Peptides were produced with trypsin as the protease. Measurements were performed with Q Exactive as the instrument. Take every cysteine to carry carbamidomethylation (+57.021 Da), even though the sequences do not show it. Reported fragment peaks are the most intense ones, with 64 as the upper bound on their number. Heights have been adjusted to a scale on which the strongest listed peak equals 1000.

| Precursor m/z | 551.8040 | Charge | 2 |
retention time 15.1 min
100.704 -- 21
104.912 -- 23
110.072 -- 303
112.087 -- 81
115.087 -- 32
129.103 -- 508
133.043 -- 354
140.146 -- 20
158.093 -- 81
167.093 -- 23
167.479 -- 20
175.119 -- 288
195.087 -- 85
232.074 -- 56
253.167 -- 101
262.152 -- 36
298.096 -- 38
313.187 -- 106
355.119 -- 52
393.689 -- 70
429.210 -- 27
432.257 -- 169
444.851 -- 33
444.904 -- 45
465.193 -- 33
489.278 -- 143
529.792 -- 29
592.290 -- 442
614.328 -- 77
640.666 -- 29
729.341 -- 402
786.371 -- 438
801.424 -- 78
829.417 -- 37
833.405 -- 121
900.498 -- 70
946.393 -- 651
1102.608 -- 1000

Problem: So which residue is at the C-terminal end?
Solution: Arginine (R).

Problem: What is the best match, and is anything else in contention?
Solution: IRTQDGSAVR (99%)

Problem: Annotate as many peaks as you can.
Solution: y1 (175.119), y4 (432.257), y5 (489.278), y8 (833.405), b5 (614.328), b8 (829.417), y1-NH3 (158.093), b2-NH3 (253.167), a8 (801.424), imm. R-NH3 (112.087)

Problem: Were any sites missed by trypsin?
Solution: The enzyme failed to cut after R2, giving a count of 1.

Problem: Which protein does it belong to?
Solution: Uncharacterized protein (HMPREF9195_01905, A0AA87TEF7, Treponema medium), residues 48 to 57.